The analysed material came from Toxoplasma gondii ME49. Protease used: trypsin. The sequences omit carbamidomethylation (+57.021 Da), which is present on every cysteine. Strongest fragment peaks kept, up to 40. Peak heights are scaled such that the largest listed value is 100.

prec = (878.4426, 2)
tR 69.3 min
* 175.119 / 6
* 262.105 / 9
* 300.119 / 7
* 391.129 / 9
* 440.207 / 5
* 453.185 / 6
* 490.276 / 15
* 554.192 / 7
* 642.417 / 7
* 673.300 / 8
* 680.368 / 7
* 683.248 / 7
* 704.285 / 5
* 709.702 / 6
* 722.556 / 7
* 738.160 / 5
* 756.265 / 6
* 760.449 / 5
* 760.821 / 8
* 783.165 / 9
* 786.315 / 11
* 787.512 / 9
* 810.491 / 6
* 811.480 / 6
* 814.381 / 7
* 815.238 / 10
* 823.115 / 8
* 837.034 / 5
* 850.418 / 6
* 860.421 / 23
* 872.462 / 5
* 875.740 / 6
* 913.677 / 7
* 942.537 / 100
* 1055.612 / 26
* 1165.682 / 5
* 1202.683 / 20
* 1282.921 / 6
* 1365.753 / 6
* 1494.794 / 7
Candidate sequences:
* TCEYFLPTAGNLLTR [highly likely]
Modifications: only the fixed ones; Calculated monoisotopic mass: 1754.8662 Da; Precursor error: +2.6 ppm; Matched intensity: 44%; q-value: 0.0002; Species: Toxoplasma gondii; Residues whose order the peaks leave open: T1-C2, P7-T14
Assignments: 175.119 is y1 +R | 942.537 is y9 | 1055.612 is y10 +L | 1202.683 is y11 +F | 1365.753 is y12 +Y | 1494.794 is y13 +E | 391.129 is b3 +TCE | 554.192 is b4 +Y | 683.248 is b5-H2O